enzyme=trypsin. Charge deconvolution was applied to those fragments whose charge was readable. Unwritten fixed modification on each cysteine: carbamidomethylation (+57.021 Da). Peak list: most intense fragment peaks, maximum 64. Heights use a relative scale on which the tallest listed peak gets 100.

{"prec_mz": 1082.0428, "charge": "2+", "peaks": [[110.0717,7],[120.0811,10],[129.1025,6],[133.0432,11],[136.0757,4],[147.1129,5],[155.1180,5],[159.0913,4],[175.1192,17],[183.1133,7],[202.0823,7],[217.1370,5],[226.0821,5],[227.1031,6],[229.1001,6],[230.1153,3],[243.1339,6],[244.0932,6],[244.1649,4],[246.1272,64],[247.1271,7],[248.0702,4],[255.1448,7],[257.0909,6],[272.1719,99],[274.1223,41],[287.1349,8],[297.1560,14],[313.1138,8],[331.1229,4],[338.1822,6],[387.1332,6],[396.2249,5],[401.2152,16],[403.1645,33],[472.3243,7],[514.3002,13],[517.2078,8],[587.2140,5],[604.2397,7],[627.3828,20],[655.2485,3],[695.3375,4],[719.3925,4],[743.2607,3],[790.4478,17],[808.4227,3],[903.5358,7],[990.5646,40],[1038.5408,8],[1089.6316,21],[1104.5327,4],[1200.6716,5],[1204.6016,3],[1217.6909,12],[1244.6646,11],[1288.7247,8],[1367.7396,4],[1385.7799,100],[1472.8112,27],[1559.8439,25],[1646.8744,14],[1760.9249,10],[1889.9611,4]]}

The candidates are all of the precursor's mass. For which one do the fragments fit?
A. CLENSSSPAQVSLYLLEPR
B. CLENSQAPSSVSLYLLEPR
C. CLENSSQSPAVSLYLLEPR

Choice A (CLENSSSPAQVSLYLLEPR). Totals of matched b and y ions: 21 for A, 17 for B and 18 for C.

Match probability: 0.99
Interpreted peaks: 175.1192 is y1, 272.1719 is y2, 401.2152 is y3, 514.3002 is y4, 627.3828 is y5, 790.4478 is y6, 903.5358 is y7, 990.5646 is y8, 1089.6316 is y9, 1217.6909 is y10, 1288.7247 is y11, 1385.7799 is y12, 1472.8112 is y13, 1559.8439 is y14, 1646.8744 is y15, 1760.9249 is y16, 1889.9611 is y17, 274.1223 is b2, 403.1645 is b3, 517.2078 is b4, 604.2397 is b5, 255.1448 is y2-NH3, 1200.6716 is y10-NH3, 587.2140 is b5-NH3, 133.0432 is a1, 246.1272 is a2, 202.0823 is internal-NS, 226.0821 is internal-EN-H2O, 227.1031 is internal-EP, 243.1339 is internal-LE, 244.0932 is internal-EN, 297.1560 is internal-PAQ, 313.1138 is internal-ENS-H2O, 331.1229 is internal-ENS, 396.2249 is internal-PAQV, 136.0757 is imm(Y)